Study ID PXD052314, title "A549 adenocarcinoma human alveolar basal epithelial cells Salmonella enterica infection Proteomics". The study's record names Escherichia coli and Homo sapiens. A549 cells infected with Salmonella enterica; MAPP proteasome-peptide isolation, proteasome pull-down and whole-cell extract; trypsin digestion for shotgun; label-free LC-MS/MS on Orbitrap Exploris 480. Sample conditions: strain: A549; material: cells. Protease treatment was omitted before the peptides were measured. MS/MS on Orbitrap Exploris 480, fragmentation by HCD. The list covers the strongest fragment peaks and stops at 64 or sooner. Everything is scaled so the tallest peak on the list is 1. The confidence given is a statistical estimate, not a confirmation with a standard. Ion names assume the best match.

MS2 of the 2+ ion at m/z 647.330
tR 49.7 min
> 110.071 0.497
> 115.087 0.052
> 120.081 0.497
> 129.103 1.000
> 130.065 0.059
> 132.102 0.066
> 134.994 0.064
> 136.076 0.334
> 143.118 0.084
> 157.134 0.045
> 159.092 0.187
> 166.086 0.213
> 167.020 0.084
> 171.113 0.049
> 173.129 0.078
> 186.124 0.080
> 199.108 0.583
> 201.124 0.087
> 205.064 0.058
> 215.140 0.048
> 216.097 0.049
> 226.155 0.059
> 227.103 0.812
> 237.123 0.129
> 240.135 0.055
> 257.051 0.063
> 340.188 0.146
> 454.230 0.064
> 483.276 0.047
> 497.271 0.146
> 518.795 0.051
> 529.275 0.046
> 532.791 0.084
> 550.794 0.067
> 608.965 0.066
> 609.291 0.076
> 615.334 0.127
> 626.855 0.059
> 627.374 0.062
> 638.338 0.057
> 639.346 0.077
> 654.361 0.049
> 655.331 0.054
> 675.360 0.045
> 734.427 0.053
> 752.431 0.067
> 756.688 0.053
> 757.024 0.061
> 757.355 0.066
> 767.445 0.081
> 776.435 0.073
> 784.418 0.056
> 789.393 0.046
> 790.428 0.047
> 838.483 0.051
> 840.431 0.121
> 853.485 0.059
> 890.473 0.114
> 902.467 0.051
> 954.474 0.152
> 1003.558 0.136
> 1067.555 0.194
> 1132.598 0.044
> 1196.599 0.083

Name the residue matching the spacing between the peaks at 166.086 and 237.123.
The gap comes to 71.037. The residue that fits is alanine (A), residue mass 71.037.

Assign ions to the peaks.
166.086 y1, 237.123 y2, 840.431 y8, 954.474 y9, 1067.555 y10, 1196.599 y11, 227.103 b2, 340.188 b3, 454.230 b4, 639.346 b6, 752.431 b7, 853.485 b8, 529.275 b10(2+), 776.435 y8-CH4SO, 890.473 y9-CH4SO, 1003.558 y10-CH4SO, 1132.598 y11-CH4SO, 734.427 b7-H2O, 199.108 a2, 615.334 parent-CH4SO(2+), 120.081 F immonium

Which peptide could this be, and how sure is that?
PELNGKLTGM(ox)AF (confidence 0.99)

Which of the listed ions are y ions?
y1, y2, y8, y9, y10 and y11.

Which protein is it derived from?
Glyceraldehyde-3-phosphate dehydrogenase (GAPDH, P04406, Homo sapiens), residues 222 to 233; it is shared, with other genes numbering 1.

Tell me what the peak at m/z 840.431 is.
The m/z 840.431 peak is y8, meaning the last 8 residues (GKLTGMAF), charge 1+.

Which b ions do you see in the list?
b2, b3, b4, b6, b7, b8 and b10.